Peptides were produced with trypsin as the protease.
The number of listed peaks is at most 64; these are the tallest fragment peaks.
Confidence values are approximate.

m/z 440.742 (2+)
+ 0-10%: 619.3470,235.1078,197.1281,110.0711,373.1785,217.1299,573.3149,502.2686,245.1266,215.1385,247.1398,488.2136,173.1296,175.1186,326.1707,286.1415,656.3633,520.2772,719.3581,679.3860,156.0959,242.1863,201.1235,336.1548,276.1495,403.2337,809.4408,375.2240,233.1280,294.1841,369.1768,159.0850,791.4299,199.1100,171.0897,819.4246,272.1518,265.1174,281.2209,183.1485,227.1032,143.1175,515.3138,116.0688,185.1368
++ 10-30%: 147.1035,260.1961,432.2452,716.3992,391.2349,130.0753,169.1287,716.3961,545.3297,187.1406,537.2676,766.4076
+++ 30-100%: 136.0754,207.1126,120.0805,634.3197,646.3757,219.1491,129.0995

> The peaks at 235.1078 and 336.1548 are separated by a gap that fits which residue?
The step is 101.0470; threonine (T) has residue mass 101.0477 and matches it.

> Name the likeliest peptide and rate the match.
AYTIGDLK
Confidence: almost certain, 99%

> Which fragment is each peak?
136.0754 imm(Y) | 207.1126 a(2) | 646.3757 y(6) | 260.1961 y(2) | 432.2452 y(4) | 545.3297 y(5) | 235.1078 b(2) | 286.1415 int. IGD | 242.1863 y(2)-H2O | 336.1548 b(3) | 809.4408 y(7) | 375.2240 y(3) | 791.4299 y(7)-H2O

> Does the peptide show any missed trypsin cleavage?
None.

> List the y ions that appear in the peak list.
y2, y3, y4, y5, y6 and y7.

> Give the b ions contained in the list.
b2 and b3.